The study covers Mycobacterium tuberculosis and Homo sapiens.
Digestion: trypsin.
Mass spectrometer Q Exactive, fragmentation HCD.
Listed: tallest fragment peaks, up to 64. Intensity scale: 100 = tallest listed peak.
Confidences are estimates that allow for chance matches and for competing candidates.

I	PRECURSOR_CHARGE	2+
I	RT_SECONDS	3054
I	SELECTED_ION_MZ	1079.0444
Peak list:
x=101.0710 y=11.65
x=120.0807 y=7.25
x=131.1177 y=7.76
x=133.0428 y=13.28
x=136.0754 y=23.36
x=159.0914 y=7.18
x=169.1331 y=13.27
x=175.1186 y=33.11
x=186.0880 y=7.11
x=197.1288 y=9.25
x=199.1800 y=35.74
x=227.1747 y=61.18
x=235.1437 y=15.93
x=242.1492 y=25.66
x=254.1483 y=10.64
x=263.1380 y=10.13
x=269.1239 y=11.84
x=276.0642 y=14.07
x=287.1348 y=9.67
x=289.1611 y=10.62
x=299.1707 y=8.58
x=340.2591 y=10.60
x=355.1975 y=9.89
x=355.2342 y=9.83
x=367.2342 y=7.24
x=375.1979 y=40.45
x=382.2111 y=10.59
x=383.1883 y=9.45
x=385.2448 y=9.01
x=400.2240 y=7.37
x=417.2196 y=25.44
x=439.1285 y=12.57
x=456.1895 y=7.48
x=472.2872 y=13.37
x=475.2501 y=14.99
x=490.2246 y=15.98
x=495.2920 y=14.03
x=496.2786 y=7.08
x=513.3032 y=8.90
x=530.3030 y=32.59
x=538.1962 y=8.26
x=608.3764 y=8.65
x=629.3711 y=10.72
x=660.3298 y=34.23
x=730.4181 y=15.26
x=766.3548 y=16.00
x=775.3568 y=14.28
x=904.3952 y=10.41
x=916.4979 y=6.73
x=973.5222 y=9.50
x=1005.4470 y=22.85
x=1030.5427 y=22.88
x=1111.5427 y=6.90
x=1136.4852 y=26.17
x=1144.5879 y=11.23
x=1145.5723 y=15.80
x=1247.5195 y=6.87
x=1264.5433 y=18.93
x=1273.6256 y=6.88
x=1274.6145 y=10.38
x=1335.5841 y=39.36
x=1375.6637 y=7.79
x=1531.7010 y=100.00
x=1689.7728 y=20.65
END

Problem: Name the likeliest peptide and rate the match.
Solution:
1. ILLQGTPVAQMTEDAVDAER - 0.99

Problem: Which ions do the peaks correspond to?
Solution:
| m/z | ion |
|---|---|
| 101.0710 | Q immonium |
| 169.1331 | internal-PV-CO |
| 175.1186 | y(1) |
| 186.0880 | internal-QG |
| 197.1288 | internal-PV |
| 199.1800 | a(2) |
| 227.1747 | b(2) |
| 242.1492 | internal-LQ |
| 287.1348 | y(2)-NH3 |
| 299.1707 | internal-LQG |
| 340.2591 | b(3) |
| 355.1975 | internal-GTPV |
| 355.2342 | internal-LLQ |
| 375.1979 | y(3) |
| 490.2246 | y(4) |
| 608.3764 | b(6)-H2O |
| 660.3298 | y(6) |
| 766.3548 | y(14)^2 |
| 775.3568 | y(7) |
| 904.3952 | y(8) |
| 1005.4470 | y(9) |
| 1136.4852 | y(10) |
| 1247.5195 | y(11)-NH3 |
| 1264.5433 | y(11) |
| 1335.5841 | y(12) |
| 1531.7010 | y(14) |
| 1689.7728 | y(16) |

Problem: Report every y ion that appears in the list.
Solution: y1, y3, y4, y6, y7, y8, y9, y10, y11, y12, y14 and y16.